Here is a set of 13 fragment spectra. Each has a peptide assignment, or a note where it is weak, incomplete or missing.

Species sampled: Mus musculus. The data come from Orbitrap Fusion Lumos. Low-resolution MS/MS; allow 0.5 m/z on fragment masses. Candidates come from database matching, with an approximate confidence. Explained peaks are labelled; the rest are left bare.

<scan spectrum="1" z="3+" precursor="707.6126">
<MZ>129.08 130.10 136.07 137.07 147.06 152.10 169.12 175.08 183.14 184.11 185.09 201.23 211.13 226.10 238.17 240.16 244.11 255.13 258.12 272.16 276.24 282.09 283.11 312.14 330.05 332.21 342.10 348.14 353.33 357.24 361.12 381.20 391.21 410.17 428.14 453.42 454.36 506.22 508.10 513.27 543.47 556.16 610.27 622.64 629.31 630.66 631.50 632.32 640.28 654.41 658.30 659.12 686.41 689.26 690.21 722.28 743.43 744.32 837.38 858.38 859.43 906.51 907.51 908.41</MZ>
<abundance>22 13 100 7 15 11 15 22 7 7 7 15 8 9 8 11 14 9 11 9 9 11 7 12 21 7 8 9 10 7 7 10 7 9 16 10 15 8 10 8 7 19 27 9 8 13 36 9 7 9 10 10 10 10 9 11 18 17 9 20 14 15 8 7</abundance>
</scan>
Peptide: unassigned

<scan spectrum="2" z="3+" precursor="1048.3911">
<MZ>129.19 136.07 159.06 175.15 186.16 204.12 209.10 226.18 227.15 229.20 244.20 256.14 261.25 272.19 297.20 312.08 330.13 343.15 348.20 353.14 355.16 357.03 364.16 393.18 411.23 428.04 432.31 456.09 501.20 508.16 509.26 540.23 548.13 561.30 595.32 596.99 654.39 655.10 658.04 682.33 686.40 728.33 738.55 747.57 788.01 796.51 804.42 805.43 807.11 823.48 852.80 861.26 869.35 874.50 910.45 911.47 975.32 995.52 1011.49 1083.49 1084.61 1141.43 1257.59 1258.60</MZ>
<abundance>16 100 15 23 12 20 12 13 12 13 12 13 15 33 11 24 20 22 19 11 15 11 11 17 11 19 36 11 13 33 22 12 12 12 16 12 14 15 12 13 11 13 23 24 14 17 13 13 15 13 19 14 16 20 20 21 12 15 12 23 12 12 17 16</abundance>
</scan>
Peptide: unidentified

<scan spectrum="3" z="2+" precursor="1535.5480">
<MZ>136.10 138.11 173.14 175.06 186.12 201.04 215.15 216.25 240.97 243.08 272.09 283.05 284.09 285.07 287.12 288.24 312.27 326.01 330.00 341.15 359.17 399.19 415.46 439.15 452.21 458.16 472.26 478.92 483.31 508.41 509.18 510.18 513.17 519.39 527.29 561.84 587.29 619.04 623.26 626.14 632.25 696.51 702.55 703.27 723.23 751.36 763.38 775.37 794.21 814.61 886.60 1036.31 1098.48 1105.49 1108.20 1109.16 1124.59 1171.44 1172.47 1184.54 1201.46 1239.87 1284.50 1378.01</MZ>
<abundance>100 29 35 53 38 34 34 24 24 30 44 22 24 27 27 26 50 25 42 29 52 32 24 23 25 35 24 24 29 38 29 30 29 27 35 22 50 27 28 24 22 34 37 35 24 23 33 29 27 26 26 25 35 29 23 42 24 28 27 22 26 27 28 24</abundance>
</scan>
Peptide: unassigned

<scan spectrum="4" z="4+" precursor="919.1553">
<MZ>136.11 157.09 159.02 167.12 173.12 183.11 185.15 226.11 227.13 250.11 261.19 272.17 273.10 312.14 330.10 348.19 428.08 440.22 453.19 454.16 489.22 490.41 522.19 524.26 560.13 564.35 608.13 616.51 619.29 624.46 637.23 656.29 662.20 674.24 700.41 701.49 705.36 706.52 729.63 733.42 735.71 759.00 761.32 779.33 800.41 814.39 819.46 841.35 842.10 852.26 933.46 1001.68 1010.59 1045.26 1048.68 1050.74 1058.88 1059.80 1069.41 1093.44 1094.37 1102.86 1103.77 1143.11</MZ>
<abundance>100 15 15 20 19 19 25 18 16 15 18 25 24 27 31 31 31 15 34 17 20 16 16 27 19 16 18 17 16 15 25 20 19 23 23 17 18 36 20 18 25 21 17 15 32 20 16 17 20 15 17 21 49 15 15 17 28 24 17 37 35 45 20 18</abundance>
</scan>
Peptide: unknown

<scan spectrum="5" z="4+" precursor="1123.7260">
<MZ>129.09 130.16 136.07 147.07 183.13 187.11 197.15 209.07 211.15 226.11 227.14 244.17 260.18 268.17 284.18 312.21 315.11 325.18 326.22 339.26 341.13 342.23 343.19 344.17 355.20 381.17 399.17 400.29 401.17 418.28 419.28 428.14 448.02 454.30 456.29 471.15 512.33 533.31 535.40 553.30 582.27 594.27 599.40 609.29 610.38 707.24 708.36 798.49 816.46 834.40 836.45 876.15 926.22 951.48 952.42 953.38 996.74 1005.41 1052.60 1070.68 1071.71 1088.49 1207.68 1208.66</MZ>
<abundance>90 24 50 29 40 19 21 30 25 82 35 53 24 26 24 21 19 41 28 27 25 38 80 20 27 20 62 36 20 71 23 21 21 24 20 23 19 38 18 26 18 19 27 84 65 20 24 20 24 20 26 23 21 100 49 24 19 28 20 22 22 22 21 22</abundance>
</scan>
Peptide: unassigned

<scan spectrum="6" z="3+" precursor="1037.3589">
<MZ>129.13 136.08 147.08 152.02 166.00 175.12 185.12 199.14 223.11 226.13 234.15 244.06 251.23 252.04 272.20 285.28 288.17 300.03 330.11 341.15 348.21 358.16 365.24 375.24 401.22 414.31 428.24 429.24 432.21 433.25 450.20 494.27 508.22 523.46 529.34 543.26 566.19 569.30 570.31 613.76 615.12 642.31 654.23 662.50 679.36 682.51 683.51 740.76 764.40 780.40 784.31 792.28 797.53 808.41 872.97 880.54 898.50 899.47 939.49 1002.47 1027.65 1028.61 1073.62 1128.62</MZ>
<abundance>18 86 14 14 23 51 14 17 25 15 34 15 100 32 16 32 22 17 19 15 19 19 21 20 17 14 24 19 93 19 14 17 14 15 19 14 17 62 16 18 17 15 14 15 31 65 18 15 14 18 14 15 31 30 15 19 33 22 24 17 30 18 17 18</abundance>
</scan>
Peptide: unknown

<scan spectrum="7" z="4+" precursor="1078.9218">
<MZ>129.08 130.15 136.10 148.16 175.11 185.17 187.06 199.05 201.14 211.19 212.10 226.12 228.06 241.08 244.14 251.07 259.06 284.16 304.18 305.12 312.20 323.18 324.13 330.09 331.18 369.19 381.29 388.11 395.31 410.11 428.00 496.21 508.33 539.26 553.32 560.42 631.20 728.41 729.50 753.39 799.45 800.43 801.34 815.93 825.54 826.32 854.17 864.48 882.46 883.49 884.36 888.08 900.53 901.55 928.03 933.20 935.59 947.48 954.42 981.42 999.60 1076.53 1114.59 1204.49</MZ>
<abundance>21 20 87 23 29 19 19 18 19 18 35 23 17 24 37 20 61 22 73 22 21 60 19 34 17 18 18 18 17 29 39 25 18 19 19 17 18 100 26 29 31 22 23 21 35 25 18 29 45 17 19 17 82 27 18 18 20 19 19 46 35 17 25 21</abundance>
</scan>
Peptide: unidentified

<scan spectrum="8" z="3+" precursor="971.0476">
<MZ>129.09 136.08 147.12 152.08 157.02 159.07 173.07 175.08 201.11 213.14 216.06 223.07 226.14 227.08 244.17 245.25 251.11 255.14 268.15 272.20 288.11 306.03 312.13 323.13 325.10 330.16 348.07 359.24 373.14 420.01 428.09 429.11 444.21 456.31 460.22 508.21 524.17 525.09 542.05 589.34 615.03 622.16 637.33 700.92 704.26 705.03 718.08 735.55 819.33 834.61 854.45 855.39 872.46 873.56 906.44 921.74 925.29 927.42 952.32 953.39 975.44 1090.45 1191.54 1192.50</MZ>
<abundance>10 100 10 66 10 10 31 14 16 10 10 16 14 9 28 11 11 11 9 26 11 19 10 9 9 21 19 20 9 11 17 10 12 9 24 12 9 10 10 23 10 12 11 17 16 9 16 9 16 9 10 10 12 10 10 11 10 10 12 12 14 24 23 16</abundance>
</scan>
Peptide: unassigned

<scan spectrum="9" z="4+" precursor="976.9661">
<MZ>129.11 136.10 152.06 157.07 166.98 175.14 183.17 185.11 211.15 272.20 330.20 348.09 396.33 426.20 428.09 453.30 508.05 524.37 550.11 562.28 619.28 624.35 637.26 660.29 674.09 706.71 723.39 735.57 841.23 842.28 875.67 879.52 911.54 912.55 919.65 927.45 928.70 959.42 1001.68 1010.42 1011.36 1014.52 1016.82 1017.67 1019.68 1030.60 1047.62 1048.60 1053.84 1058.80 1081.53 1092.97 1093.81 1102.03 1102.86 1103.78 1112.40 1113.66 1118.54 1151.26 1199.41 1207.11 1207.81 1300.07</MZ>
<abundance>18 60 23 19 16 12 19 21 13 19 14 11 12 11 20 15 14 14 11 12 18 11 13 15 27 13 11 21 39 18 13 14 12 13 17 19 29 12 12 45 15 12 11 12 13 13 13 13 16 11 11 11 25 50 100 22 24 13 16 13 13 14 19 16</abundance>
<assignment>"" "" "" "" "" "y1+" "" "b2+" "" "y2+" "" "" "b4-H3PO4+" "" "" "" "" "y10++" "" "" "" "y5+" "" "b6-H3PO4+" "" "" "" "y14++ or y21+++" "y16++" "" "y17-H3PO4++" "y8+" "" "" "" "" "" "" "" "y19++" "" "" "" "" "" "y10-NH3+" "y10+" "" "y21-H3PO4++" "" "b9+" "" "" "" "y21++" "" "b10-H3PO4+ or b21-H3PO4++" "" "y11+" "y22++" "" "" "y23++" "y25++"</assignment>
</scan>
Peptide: IAKT(+79.97)PS(+79.97)PPEEPSPLPSPTAS(+79.97)PNHTLAPASPAPVRPR, 0.75; alternatively IAKT(+79.97)PS(+79.97)PPEEPSPLPSPT(+79.97)ASPNHTLAPASPAPVRPR, 0.05; alternatively IAKT(+79.97)PS(+79.97)PPEEPSPLPS(+79.97)PTASPNHTLAPASPAPVRPR, 0.05
Too few site-determining ions to place the modification firmly.

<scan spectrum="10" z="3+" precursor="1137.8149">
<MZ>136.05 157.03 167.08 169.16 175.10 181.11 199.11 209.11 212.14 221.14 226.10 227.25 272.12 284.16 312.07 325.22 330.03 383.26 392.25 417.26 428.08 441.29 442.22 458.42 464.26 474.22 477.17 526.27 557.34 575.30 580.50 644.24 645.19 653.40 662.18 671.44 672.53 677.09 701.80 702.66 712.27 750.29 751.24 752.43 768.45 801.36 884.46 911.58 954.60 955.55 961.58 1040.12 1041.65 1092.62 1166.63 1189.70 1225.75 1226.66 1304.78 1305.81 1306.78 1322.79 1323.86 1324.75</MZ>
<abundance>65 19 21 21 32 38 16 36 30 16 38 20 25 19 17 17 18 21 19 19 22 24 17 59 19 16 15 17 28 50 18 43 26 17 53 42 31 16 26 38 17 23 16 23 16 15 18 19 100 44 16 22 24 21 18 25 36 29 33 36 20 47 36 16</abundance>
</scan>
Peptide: no peptide assigned

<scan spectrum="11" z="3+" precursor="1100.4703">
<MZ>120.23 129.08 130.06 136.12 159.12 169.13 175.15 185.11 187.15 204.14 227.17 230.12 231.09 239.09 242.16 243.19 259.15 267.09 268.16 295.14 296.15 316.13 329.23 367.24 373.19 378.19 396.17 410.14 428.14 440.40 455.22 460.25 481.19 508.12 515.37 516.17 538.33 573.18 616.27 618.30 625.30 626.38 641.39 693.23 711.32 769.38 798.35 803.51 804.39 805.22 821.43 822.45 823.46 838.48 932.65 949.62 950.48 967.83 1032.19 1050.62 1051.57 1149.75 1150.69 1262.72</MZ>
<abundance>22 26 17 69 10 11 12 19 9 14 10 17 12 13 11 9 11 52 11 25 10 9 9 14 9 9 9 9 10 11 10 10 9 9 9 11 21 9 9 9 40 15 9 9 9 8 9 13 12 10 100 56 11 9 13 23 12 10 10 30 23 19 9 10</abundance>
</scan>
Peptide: unknown

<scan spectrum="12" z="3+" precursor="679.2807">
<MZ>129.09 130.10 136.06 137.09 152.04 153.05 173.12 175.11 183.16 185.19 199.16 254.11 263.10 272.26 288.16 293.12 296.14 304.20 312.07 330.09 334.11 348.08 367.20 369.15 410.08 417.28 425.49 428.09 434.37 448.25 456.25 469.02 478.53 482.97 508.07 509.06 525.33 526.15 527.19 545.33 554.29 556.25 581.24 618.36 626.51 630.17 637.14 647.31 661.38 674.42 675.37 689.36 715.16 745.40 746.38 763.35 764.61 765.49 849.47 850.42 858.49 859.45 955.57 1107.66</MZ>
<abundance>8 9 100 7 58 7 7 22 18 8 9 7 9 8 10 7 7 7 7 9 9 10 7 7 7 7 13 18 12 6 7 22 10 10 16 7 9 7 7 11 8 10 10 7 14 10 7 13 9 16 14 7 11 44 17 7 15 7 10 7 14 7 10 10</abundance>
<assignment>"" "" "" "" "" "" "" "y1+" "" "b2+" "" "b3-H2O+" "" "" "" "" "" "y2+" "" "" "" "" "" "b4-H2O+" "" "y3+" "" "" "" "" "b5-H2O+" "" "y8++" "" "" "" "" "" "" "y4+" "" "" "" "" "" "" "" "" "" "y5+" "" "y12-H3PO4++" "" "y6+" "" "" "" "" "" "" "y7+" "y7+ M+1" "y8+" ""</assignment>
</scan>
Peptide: SPSDSSTAS(+79.97)T(+79.97)PIAEQIER, 0.25; alternatively SPSDSST(+79.97)AST(+79.97)PIAEQIER, 0.10; alternatively S(+79.97)PSDSSTAST(+79.97)PIAEQIER, 0.10; alternatively SPS(+79.97)DSSTAST(+79.97)PIAEQIER, 0.05
Too few site-determining ions to place the modification firmly.

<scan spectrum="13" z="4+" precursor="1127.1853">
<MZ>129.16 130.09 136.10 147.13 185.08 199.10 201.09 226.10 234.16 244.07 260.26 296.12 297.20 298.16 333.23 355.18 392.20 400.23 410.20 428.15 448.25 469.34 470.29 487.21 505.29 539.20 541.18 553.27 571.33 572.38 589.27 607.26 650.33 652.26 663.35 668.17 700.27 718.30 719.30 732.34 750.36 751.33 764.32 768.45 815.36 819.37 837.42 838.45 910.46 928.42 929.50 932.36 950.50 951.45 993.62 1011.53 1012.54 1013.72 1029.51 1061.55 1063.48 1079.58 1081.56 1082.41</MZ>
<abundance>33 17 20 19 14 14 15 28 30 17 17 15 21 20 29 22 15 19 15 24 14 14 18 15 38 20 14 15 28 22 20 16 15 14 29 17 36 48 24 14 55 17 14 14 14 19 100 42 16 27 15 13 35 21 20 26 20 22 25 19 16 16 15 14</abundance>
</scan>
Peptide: unidentified